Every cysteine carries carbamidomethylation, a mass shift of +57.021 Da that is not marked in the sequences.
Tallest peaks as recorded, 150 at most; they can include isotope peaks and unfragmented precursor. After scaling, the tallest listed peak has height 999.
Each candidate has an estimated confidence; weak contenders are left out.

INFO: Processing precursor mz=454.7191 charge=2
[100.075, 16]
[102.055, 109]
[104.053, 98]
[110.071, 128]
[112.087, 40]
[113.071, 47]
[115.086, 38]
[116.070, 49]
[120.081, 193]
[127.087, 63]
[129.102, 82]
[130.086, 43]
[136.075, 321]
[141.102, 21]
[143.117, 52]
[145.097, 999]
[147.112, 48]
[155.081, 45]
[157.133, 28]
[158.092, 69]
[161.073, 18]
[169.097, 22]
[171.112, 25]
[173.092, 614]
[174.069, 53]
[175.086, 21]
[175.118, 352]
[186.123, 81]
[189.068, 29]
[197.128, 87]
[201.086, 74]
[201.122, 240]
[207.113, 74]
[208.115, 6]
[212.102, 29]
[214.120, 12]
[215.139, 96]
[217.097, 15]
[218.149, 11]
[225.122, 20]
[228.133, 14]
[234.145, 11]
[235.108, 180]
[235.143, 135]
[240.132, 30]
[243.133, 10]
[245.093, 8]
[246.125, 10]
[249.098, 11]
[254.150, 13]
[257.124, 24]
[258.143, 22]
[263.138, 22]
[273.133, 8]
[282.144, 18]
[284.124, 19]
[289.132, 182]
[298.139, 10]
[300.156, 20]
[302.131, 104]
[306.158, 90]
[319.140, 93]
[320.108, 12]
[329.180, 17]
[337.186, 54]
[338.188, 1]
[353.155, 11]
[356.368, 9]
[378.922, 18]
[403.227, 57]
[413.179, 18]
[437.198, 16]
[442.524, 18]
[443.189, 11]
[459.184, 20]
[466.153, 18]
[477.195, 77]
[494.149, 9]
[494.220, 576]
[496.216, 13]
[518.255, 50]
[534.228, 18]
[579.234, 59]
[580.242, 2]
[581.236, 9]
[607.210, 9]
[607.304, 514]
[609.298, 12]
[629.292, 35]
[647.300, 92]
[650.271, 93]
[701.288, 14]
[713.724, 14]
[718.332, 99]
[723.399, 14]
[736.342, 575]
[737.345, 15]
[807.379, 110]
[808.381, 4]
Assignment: TAEIGMMR
Estimated confidence: confident
Also possible: none close
PTMs: none | Molecular formula: C36H65N11O12S2 | Monoisotopic mass: 907.4256 Da | Protein match: ABC3 transporter permease C-terminal domain-containing protein (HMPREF9195_02080, A0AA87NKJ6) | Measured neutral mass: 907.424 Da | Order not fixed by the main ion series: none
Labelled peaks: 102.055 Imm-E, 104.053 Imm-M, 112.087 Imm-R-NH3, 143.117 internal IG-CO, 145.097 a(2), 155.081 b(2)-H2O, 158.092 y(1)-NH3, 161.073 internal GM-CO, 171.112 internal IG, 173.092 b(2), 175.118 y(1), 189.068 internal GM, 201.086 internal AE, 215.139 internal EI-CO, 225.122 internal EI-H2O, 243.133 internal EI, 282.144 internal EIG-H2O, 284.124 b(3)-H2O, 289.132 y(2)-NH3, 300.156 internal EIG, 302.131 b(3), 306.158 y(2), 320.108 internal GMM, 437.198 y(3), 477.195 y(4)-NH3, 494.220 y(4), 607.304 y(5), 718.332 y(6)-H2O, 736.342 y(6), 737.345 y(6) iso1, 807.379 y(7), 808.381 y(7) iso1

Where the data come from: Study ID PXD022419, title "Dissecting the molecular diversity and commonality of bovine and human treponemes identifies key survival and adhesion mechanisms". Sample details: material: cell pellet. Protease for the digest: trypsin. Run on Q Exactive.